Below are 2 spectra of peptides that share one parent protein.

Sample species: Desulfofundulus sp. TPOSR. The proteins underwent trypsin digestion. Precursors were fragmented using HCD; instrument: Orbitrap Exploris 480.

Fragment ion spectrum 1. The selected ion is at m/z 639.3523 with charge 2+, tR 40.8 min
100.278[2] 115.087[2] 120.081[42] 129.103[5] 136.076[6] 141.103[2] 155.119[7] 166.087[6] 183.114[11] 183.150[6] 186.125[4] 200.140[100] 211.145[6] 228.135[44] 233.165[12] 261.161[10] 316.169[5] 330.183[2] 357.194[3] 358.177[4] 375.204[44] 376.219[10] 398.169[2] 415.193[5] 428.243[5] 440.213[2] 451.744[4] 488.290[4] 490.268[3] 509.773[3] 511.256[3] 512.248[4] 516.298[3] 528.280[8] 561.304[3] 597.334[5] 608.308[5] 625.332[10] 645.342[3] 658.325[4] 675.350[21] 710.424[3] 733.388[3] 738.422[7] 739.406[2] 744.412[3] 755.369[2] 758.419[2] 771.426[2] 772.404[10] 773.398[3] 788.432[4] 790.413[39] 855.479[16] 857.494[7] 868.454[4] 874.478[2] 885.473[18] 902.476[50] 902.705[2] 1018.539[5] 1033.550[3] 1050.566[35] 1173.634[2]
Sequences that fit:
#1 NLFLGKDNPLF [high, 99%]
Assigned peaks: 120.08 immonium F, 166.09 y1+, 183.15 PL-CO internal, 186.13 GK internal, 200.14 a2+, 211.15 PL internal, 228.14 b2+, 357.19 b3-H2O+, 358.18 b3-NH3+, 375.20 b3+, 415.19 GKDN internal, 440.21 DNPL internal, 451.74 b8++, 488.29 b4+, 490.27 y4+, 528.28 b5-NH3+, 733.39 y6+, 772.40 y7-H2O+, 788.43 b7+, 790.41 y7+, 874.48 a8+, 902.48 b8+, 1050.57 y9+
Another precursor seems to contribute: FLYPLEMPLR (2+, m/z 639.85): 261.16 b2+, 516.30 y4+, 645.34 y5+, 855.48 y7+, 1018.54 y8+

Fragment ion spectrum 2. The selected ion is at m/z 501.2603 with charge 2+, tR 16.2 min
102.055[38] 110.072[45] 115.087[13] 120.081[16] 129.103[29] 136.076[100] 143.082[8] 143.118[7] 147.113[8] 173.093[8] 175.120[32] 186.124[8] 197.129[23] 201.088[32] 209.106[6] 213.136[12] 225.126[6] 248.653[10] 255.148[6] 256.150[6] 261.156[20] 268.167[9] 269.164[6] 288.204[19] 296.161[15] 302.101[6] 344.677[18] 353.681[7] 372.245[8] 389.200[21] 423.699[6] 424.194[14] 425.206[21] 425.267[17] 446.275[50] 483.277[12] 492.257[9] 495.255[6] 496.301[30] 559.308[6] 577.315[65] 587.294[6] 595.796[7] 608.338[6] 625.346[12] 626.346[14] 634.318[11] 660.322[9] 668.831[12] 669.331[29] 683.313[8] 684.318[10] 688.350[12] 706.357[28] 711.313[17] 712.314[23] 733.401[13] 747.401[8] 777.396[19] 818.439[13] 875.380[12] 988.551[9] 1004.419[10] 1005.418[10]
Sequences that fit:
#1 [Gln->pyro-Glu]-QLAEMGKGGK [high, 99%]
Assigned peaks: 102.06 immonium E, 129.10 y1-H2O+, 147.11 y1+, 186.12 y2-H2O+, 197.13 a2+, 225.13 b2+, 261.16 y3+, 268.17 a3+, 296.16 b3+, 344.68 y7-H2O++, 353.68 y7++, 389.20 y8++, 425.21 b4+, 446.28 y5+, 492.26 prec-H2O++, 577.32 y6+, 688.35 y7-H2O+, 706.36 y7+, 777.40 y8+

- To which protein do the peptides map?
  Signal recognition particle protein (ffh, A0A1M6KU80, Desulfofundulus thermosubterraneus).

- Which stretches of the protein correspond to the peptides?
  QLAEMGKGGK (420-429), NLFLGKDNPLF (437-447).

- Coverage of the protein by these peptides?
  The protein has 447 residues and they cover 21 of them (5%).